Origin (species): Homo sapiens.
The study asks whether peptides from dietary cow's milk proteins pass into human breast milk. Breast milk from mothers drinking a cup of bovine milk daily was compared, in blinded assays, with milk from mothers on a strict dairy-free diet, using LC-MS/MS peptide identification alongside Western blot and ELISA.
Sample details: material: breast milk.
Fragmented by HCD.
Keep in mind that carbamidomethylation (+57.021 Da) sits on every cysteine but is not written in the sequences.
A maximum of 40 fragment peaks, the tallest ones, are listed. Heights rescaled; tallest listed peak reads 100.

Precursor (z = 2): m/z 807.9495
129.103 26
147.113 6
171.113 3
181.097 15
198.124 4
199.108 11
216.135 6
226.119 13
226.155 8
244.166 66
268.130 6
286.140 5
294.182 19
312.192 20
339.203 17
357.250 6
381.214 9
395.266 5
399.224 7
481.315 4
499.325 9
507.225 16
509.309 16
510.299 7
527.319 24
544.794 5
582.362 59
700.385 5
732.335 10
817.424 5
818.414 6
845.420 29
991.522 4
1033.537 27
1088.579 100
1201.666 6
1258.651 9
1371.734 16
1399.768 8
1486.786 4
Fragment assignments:
147.113	y1
244.166	y2
357.250	y3
582.362	y5
991.522	y8
1088.579	y9
544.794	y9^2
1201.666	y10
1399.768	y12
700.385	y12^2
1486.786	y13
216.135	b2
527.319	b5
1033.537	b9
1258.651	b11
1371.734	b12
129.103	y1-H2O
226.155	y2-H2O
198.124	b2-H2O
199.108	b2-NH3
509.309	b5-H2O
499.325	a5
226.119	int PQ
268.130	int SPT-H2O
286.140	int SPT
294.182	int PTI-H2O
312.192	int PTI
339.203	int PQI
399.224	int SPTI
507.225	int PFFD
732.335	int PFFDPQ
Hits:
1) KSPTIPFFDPQIPK - very high, 99%
PTMs: none; Chemical formula: C78H119N17O20; Calculated mass: 1613.8817 Da; Error: +1.7 ppm; Bonds covered: 9 of 13; Protein match: Beta-casein (CSN2, P05814); Organism: Homo sapiens; Neutral mass: 1613.884 Da; Order not fixed by the main ion series: P3-T4, F7-D9, P10-Q11